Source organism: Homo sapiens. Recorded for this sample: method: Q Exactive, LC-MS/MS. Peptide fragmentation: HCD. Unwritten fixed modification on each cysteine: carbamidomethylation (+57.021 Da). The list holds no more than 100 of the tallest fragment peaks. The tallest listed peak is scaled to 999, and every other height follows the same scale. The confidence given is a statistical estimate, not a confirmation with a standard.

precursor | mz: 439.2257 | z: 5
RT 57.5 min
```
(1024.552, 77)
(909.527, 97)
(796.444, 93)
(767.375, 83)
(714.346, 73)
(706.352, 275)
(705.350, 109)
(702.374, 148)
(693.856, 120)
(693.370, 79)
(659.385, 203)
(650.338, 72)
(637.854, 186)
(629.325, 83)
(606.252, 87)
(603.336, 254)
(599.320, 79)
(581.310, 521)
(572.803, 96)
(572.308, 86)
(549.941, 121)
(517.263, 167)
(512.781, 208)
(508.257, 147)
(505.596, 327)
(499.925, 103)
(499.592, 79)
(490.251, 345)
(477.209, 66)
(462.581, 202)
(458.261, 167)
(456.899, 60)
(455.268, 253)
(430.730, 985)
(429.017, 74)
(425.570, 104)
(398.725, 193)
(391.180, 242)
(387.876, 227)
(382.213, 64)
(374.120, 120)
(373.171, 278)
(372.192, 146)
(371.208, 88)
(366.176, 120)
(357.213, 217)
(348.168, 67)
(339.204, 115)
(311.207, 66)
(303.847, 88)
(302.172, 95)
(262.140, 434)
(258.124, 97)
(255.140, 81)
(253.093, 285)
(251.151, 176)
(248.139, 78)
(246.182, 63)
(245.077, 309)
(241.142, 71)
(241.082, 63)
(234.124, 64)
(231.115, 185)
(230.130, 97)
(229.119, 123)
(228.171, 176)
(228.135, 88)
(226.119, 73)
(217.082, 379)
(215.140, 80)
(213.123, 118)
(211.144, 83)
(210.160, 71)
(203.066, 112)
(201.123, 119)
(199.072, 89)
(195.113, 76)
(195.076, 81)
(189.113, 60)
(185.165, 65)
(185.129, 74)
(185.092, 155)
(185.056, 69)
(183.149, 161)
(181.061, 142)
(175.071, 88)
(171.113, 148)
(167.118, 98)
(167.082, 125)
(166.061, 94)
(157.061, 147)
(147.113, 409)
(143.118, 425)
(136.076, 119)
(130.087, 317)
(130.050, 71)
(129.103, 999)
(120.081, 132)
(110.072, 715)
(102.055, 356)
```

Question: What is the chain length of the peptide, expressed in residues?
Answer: The peptide has 18 residues.

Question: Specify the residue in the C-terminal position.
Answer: Lysine, written K.

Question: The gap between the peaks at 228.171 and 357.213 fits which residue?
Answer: The spacing comes out at 129.042. That corresponds to glutamate (E), residue mass 129.043.

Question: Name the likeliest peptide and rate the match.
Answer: KVETSDEEIHDLHQRIDK
Probability: 99%
Could also be: none

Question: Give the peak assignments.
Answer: E immonium (102.055), H immonium (110.072), y1-H2O (129.103), y1-NH3 (130.087), y1 (147.113), b2-H2O (210.160), b2-NH3 (211.144), b2 (228.171), y2 (262.140), y7^3+ (303.847), b3-H2O (339.204), b3 (357.213), internal-IHD (366.176), internal-DEE (374.120), y9^3+ (387.876), y6^2+ (398.725), y10^3+ (425.570), y7^2+ (455.268), b4 (458.261), y8^2+ (512.781), y13^3+ (549.941), y9-H2O^2+ (572.308), y9-NH3^2+ (572.803), y9^2+ (581.310), y10^2+ (637.854), y5 (659.385), y11-H2O^2+ (693.370), y11-NH3^2+ (693.856), y11^2+ (702.374), y6 (796.444), y7 (909.527), y8 (1024.552)

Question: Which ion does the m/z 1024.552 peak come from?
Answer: Assignment for m/z 1024.552: y8, i.e. the last 8 residues (DLHQRIDK), charge 1+.

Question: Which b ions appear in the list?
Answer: b2, b3 and b4.

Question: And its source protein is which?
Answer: Epoxide hydrolase 1 (EPHX1, P07099), residues 52 to 69.

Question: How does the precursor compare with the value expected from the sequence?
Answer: By calculation the m/z is 439.2247, which means an error of +2.4 ppm.